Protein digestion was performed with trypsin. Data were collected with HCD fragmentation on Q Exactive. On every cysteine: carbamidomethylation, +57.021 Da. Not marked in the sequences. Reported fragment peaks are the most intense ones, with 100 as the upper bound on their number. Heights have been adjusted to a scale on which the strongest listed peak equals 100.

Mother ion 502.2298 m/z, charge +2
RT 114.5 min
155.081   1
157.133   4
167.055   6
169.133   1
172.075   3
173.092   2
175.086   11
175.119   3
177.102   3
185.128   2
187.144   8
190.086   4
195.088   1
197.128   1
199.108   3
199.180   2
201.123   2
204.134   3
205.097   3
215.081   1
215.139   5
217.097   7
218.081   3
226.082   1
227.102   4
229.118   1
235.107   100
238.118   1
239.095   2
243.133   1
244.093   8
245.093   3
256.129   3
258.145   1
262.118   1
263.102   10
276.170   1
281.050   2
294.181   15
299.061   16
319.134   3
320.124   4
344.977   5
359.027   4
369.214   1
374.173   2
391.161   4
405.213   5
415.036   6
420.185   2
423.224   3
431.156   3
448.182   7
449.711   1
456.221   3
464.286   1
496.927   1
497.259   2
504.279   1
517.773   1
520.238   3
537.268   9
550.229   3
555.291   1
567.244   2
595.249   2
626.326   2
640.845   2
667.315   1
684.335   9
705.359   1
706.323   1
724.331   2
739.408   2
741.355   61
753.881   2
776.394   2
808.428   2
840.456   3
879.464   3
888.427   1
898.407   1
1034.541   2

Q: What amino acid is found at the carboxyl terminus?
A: Lysine, K.

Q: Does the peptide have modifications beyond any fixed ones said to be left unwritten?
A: No modification to report.

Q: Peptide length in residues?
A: Residues: 8.

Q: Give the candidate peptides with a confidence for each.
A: DFGFNEFK (0.99)

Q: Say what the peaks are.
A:
mz,ion
177.102,int(FG-CO)
205.097,int(FG)
226.082,int(NE-H2O)
235.107,a2
244.093,int(NE)
245.093,b2-H2O
262.118,int(FN)
263.102,b2
276.170,y2-H2O
294.181,y2
320.124,b3
391.161,int(FNE)
405.213,y3-H2O
423.224,y3
448.182,int(GFNE)
520.238,y4-NH3
537.268,y4
667.315,y5-NH3
684.335,y5
724.331,y6-NH3
741.355,y6
888.427,y7